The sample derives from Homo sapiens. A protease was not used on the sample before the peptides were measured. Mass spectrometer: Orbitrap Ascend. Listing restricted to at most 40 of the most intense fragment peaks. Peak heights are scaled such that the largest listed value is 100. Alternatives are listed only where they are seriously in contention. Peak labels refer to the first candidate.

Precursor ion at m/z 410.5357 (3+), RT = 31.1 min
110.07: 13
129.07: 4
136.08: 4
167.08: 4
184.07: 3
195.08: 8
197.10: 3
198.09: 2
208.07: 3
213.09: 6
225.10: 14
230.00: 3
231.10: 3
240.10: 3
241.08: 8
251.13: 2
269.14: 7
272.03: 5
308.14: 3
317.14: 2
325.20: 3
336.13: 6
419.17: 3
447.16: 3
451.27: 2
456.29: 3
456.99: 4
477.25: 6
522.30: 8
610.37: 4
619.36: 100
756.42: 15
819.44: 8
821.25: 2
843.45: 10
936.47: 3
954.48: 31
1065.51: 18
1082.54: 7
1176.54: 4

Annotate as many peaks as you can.
- imm H, 110.07
- imm Y, 136.08
- SH-CO internal, 197.10
- SH internal, 225.10
- a(2), 231.10
- b(2)-H2O, 241.08
- PAR internal, 325.20
- y(3), 451.27
- y(8)-H2O^2, 477.25
- y(4), 522.30
- y(5), 619.36
- y(6), 756.42
- y(7), 843.45
- y(8)-NH3, 954.48
- y(9)-H2O, 1082.54

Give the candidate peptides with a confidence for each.
EEQSHPARLY
How sure: 99%

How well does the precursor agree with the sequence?
The m/z should be 410.5352 in theory, so the error is +1.3 ppm.

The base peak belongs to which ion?
For m/z 619.36, the assignment is y(5): the last 5 residues (PARLY), charge 1+.

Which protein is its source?
GATOR1 complex protein NPRL2 (NPRL2, Q8WTW4), residues 336 to 345.